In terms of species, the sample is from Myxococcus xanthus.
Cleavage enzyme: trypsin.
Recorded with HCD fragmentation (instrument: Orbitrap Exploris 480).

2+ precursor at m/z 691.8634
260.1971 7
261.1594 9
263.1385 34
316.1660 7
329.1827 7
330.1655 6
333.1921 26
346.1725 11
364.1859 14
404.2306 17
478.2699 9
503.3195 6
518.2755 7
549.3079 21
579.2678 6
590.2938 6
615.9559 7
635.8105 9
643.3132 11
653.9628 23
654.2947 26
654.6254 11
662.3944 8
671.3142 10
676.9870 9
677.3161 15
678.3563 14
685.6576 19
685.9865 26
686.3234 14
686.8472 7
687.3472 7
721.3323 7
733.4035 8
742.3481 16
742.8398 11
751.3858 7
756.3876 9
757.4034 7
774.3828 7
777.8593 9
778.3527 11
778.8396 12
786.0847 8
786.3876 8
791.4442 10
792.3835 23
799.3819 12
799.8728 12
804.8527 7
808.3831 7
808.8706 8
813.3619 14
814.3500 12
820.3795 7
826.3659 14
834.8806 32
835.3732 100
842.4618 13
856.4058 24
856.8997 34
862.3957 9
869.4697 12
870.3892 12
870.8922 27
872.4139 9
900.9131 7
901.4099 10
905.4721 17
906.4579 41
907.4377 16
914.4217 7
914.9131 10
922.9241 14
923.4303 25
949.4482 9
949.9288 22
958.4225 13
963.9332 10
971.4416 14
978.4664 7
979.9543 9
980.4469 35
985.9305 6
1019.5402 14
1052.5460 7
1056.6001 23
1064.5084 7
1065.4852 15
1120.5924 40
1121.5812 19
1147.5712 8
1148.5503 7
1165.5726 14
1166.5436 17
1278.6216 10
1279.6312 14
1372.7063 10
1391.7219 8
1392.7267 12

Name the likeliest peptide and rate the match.
YVTLDEIAAM[Oxidation]IK [near certain]

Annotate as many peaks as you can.
y2 at 260.1971; y4 at 478.2699; y5 at 549.3079; y6 at 662.3944; y7 at 791.4442; y8 at 906.4579; y9 at 1019.5402; y10 at 1120.5924; b2 at 263.1385; b3 at 364.1859; b6 at 721.3323; b8 at 905.4721; y8-64 at 842.4618; y10-64 at 1056.6001; b3-18 at 346.1725

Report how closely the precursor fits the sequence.
Calc. m/z 691.8654, error -2.9 ppm.

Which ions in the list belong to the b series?
b2, b3, b6 and b8.